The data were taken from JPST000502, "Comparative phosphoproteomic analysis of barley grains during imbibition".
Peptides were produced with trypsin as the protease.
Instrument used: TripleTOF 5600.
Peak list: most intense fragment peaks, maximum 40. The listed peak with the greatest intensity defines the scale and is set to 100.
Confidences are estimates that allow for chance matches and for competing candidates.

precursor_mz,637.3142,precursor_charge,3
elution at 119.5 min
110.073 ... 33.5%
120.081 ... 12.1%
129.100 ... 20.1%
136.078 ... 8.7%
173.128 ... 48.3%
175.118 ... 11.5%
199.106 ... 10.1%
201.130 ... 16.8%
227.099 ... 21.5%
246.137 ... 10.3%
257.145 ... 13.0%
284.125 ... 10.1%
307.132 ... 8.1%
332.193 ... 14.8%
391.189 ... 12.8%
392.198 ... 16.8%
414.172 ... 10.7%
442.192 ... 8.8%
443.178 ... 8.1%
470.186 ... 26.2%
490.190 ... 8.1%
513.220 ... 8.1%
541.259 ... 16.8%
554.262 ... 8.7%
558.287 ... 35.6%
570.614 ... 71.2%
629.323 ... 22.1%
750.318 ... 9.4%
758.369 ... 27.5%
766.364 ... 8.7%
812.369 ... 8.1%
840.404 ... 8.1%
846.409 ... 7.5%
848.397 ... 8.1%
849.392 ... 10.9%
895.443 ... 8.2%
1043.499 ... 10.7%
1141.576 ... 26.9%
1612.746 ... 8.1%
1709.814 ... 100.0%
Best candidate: TVPENEVVFHEAPEGQK, very strong, 99%
Molecular formula: C84H128N22O29; Monoisotopic mass: 1908.9218 Da; Error: -0.5 ppm; Intensity explained: 64%; Cleavages seen: 9 of 16; Precursor neutral mass: 1908.921 Da; Residues whose order the peaks leave open: T1-V2, E4-N5, E6-V7, V8-F9, P13-E14, G15-K17
Peak identities:
110.073 ... 33.5% Imm-H
120.081 ... 12.1% Imm-F
129.100 ... 20.1% unassigned
136.078 ... 8.7% unassigned
173.128 ... 48.3% a2
175.118 ... 11.5% unassigned
199.106 ... 10.1% unassigned
201.130 ... 16.8% unassigned
227.099 ... 21.5% unassigned
246.137 ... 10.3% unassigned
257.145 ... 13.0% unassigned
284.125 ... 10.1% internal-PEG
307.132 ... 8.1% unassigned
332.193 ... 14.8% y3
391.189 ... 12.8% unassigned
392.198 ... 16.8% unassigned
414.172 ... 10.7% unassigned
442.192 ... 8.8% unassigned
443.178 ... 8.1% unassigned
470.186 ... 26.2% internal-PENE
490.190 ... 8.1% unassigned
513.220 ... 8.1% unassigned
541.259 ... 16.8% b5
554.262 ... 8.7% unassigned
558.287 ... 35.6% y5
570.614 ... 71.2% y15+++
629.323 ... 22.1% y6
750.318 ... 9.4% unassigned
758.369 ... 27.5% y7
766.364 ... 8.7% unassigned
812.369 ... 8.1% unassigned
840.404 ... 8.1% unassigned
846.409 ... 7.5% y15-H2O++
848.397 ... 8.1% unassigned
849.392 ... 10.9% unassigned
895.443 ... 8.2% y8
1043.499 ... 10.7% unassigned
1141.576 ... 26.9% y10
1612.746 ... 8.1% y14
1709.814 ... 100.0% y15